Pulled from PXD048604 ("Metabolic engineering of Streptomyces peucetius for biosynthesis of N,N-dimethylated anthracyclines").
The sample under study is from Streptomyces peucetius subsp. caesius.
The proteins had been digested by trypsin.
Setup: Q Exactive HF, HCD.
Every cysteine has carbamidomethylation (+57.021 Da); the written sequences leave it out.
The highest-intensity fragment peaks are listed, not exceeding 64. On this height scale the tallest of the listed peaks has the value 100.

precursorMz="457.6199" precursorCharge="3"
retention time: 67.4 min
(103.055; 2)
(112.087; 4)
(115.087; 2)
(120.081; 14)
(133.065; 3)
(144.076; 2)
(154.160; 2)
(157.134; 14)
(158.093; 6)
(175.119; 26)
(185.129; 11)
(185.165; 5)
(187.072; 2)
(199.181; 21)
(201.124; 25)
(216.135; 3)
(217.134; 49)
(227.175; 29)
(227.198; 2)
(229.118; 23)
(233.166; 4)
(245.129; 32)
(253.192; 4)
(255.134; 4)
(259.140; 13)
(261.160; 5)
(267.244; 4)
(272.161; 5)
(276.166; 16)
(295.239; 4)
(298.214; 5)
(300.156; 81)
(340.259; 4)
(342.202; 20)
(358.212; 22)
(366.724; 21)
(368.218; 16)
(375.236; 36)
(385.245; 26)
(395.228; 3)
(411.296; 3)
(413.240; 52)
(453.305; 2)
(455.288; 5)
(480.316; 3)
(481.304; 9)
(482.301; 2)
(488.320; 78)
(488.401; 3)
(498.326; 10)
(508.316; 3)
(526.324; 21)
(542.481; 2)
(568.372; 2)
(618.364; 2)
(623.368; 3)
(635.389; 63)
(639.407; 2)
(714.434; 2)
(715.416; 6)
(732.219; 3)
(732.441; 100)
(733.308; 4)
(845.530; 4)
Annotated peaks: immonium R-NH3 (112.087), immonium F (120.081), a2 (157.134), y1-NH3 (158.093), y1 (175.119), b2 (185.129), internal AD (187.072), internal IL-CO (199.181), internal VT (201.124), internal PF-CO (217.134), internal IL (227.175), internal DI (229.118), internal FL-CO (233.166), internal PF (245.129), y2-NH3 (259.140), internal FL (261.160), a3 (272.161), y2 (276.166), b3 (300.156), internal ILI (340.259), internal DIL (342.202), y3-NH3 (358.212), y6++ (366.724), y3 (375.236), a4 (385.245), b4-H2O (395.228), b4 (413.240), internal DILI (455.288), y4 (488.320), a5 (498.326), b5-H2O (508.316), b5 (526.324), y5-NH3 (618.364), y5 (635.389), b6 (639.407), y6-H2O (714.434), y6-NH3 (715.416), y6 (732.441), y7 (845.530)
Proposed sequence: LADILIPFLVTR - secure, 99%
Modified residues: none
Monoisotopic mass: 1369.8333 Da
Mass error: +3.3 ppm
Share of listed intensity explained: 90%
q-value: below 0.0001
From protein: Pup--protein ligase (pafA, A0ABY6I4L8)
Protein positions: 137-148
Species: Streptomyces peucetius
Order not fixed by the main ion series: L1-A2